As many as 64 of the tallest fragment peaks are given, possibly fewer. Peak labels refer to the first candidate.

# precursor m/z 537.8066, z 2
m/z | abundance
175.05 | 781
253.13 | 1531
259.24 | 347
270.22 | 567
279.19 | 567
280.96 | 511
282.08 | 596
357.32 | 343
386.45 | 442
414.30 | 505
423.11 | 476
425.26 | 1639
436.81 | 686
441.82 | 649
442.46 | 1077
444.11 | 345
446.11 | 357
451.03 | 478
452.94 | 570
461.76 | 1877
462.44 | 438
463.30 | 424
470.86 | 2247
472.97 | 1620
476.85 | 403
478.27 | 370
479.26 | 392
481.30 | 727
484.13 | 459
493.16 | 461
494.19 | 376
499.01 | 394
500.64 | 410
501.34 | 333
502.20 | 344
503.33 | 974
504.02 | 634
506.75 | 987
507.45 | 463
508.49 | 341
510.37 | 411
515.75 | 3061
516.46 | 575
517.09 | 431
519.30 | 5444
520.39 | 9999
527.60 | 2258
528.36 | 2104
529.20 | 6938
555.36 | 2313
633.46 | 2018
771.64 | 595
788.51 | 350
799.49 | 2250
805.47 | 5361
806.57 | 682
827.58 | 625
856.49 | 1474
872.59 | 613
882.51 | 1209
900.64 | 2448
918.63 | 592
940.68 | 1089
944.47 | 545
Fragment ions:
520.39 y4
633.46 y5 +L
805.47 y6 +D[Carbamidomethyl]
481.30 y7++ +R
270.22 b2 +IR
555.36 b4 +D[Carbamidomethyl]L
799.49 b6 +PF
900.64 b7 +T
259.24 y2-NH3
503.33 y4-NH3
788.51 y6-NH3
253.13 b2-NH3
425.26 b3-NH3
882.51 b7-H2O
414.30 a3
872.59 a7
529.20 precursor-H2O++
806.57 y6 isotope
Matches:
- IRD[Carbamidomethyl]LPFTR: 90%
Modifications: carbamidomethylation on D3; Elemental formula: C48H79N15O13; Calculated mass: 1073.5982 Da; Precursor error: +0.4 ppm; Intensity explained: 50%; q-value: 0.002; From protein: Ankyrin repeat domain-containing protein 55 (ANKRD55, Q3KP44); Position in protein: 557-564; Species: Homo sapiens; Measured neutral mass: 1073.599 Da

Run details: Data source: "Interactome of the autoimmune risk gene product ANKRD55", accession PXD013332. Taxon: Homo sapiens. Sample details: strain: HEK293; material: cells; genotype: overexpression of FLAG-ANKRD55 isoform 001; extract: nuclear extract, FLAG immunoprecipitate; method: nanoLC-MS/MS, LTQ Orbitrap XL, DDA CID. The sample was digested using trypsin. Fragmentation used: CID. Fragment tolerance: 0.5 m/z.